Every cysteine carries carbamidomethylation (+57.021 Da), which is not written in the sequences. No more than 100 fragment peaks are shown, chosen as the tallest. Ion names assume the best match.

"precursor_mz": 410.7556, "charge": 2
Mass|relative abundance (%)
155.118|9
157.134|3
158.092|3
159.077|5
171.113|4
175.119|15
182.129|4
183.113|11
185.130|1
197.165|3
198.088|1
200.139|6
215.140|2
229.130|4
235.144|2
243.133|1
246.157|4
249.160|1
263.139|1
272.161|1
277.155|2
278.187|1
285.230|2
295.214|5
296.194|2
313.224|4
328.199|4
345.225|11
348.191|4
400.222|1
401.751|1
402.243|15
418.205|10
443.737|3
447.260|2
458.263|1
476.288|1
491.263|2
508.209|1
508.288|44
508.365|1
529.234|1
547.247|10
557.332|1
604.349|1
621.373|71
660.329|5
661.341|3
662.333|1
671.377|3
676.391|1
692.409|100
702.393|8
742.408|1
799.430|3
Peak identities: 175.12 is y1 +R; 246.16 is y2 +A; 345.23 is y3 +V; 508.29 is y4 +Y; 621.37 is y5 +I; 692.41 is y6 +A; 200.14 is b2 +KA; 313.22 is b3 +I; 476.29 is b4 +Y; 158.09 is y1-NH3; 229.13 is y2-NH3; 328.20 is y3-NH3; 491.26 is y4-NH3; 604.35 is y5-NH3; 182.13 is b2-H2O; 183.11 is b2-NH3; 295.21 is b3-H2O; 296.19 is b3-NH3; 285.23 is a3; 401.75 is prec-H2O^2; 402.24 is prec-NH3^2; 157.13 is AI-CO internal; 171.11 is VA internal; 185.13 is AI internal; 235.14 is YV-CO internal; 249.16 is IY-CO internal; 263.14 is YV internal; 277.16 is IY internal; 348.19 is AIY internal; 447.26 is AIYV internal
Possible identities:
* KAIYVAR | near certain
Modifications: none
Elemental formula: C38H65N11O9
Explained intensity: 80%
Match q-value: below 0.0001
Organism: Aquifex aeolicus
Measured neutral mass: 819.497 Da
Order not fixed by the main ion series: none
Apparently also in the isolation window: SALEGADR, 2+, precursor 409.70. Ions: 159.08 is b2; 272.16 is b3; 418.21 is y4; 547.25 is y5; 660.33 is y6

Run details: Sample origin: Aquifex aeolicus. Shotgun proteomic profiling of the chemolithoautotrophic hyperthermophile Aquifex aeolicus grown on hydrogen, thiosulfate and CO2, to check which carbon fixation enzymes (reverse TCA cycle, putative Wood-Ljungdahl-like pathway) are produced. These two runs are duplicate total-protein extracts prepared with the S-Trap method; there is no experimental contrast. Conditions of this sample: strain: VF5; material: cells; medium: SME mineral medium with H2/CO2 and thiosulfate; time: late exponential phase; extract: soluble fraction. Proteins were subjected to digestion with trypsin. MS/MS on Q Exactive, fragmentation by HCD.